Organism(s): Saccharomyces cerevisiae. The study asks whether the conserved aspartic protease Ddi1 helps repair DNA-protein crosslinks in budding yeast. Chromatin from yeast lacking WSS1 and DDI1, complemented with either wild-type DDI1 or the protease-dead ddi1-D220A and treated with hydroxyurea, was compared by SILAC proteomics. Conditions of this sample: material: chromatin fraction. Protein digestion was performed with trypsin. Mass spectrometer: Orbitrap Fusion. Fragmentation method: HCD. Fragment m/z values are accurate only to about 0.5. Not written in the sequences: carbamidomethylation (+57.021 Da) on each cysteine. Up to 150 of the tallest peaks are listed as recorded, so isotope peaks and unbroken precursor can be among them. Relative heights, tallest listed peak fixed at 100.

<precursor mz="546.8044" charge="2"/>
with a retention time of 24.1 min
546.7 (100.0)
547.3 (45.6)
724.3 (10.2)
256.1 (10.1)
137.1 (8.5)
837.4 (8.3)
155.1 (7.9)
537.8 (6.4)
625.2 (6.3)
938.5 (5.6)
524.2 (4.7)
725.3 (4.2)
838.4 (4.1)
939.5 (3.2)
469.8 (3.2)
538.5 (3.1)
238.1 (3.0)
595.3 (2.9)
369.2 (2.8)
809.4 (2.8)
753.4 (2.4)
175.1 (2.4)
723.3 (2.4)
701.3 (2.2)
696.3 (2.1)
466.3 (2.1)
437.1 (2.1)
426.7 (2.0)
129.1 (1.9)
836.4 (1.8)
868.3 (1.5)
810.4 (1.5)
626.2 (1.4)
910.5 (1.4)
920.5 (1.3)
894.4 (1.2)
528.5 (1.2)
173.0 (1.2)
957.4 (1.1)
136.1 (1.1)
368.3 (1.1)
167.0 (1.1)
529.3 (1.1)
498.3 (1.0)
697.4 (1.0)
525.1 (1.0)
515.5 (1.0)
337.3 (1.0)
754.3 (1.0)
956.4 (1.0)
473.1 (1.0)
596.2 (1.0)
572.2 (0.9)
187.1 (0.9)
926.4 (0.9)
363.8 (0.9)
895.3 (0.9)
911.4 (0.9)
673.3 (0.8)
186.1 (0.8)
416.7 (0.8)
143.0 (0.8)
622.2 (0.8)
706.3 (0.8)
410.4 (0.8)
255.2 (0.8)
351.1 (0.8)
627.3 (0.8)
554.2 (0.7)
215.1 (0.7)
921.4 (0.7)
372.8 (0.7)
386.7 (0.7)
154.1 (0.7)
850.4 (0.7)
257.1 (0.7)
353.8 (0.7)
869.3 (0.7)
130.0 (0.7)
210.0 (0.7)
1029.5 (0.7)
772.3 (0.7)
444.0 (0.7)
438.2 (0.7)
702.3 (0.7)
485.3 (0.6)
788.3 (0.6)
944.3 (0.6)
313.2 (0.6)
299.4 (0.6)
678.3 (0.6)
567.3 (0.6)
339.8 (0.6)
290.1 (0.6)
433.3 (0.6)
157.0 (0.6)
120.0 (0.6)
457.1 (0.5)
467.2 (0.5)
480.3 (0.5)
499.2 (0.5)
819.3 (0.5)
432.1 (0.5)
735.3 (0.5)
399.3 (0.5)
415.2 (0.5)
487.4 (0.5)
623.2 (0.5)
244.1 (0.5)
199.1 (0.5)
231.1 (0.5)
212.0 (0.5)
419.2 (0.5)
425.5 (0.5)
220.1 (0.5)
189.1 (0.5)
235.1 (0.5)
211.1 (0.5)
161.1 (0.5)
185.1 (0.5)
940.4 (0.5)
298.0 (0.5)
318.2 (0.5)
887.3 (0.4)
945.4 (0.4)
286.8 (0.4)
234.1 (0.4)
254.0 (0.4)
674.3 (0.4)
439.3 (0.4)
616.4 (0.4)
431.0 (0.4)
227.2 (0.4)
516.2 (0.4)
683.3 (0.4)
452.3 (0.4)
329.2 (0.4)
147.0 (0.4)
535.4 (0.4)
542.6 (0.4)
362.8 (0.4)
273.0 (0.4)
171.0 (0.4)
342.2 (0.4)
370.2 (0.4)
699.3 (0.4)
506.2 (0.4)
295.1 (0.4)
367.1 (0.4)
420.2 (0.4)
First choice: R[Label:13C(6)15N(4)]GLEEELTK[Label:13C(6)15N(2)], very high
PTMs: a heavy SILAC label on R1 and a heavy SILAC label on K9 | Molecular formula: C33[13C]12H79N7[15N]6O17 | Theoretical neutral mass: 1091.5942 Da | Bond coverage: 7 of 8 | Source protein: m7GpppX diphosphatase (DCS1, Q06151) | Location: 324-332
Identified fragments: 137.1 y1-H2O, 155.1 y1, 238.1 y2-H2O, 256.1 y2, 337.3 b3, 369.2 y3, 370.2 y3 iso1, 466.3 b4, 467.2 b4 iso1, 469.8 b8++, 480.3 y4-H2O, 498.3 y4, 537.8 prec-H2O++, 595.3 b5, 596.2 b5 iso1, 696.3 a6, 706.3 b6-H2O, 724.3 b6, 725.3 b6 iso1, 809.4 a7, 837.4 b7, 838.4 b7 iso1, 910.5 a8, 920.5 b8-H2O, 921.4 b8-H2O iso1, 926.4 y8, 938.5 b8, 939.5 b8 iso1